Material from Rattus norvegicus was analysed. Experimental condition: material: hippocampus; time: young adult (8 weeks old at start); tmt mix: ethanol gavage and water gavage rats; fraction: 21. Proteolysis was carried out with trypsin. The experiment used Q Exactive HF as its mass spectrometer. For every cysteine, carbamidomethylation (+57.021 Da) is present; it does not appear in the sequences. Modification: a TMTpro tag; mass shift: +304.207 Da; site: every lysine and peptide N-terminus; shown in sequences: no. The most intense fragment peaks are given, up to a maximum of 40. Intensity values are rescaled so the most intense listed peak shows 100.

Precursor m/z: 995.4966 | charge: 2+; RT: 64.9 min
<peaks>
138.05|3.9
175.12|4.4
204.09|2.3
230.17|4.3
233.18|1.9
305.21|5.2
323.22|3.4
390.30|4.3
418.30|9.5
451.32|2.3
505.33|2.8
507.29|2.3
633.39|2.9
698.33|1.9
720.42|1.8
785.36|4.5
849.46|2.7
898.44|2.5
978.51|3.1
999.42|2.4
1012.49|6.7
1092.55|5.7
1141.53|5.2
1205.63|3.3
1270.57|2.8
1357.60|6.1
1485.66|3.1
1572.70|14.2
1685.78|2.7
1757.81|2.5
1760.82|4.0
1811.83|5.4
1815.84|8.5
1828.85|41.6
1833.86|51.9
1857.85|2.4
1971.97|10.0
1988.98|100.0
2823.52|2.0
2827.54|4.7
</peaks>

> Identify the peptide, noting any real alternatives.
  LSQSEENISGMTSFR, 0.99

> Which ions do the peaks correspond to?
175.12 (y1), 305.21 (tag ion), 390.30 (a1), 418.30 (b1), 505.33 (b2), 633.39 (b3), 698.33 (y6), 720.42 (b4), 785.36 (y7), 849.46 (b5), 898.44 (y8), 978.51 (b6), 1012.49 (y9), 1092.55 (b7), 1141.53 (y10), 1205.63 (b8), 1270.57 (y11), 1357.60 (y12), 1485.66 (y13), 1572.70 (y14)

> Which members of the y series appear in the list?
y1, y6, y7, y8, y9, y10, y11, y12, y13 and y14.

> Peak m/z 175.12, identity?
m/z 175.12 is due to y1, that is, the last residue (R), charge 1+.

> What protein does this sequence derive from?
RCR-type E3 ubiquitin transferase (Mycbp2, A0A8I6A2N3), residues 1758 to 1772; it is shared, with other genes numbering 1.

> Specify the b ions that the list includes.
b1, b2, b3, b4, b5, b6, b7 and b8.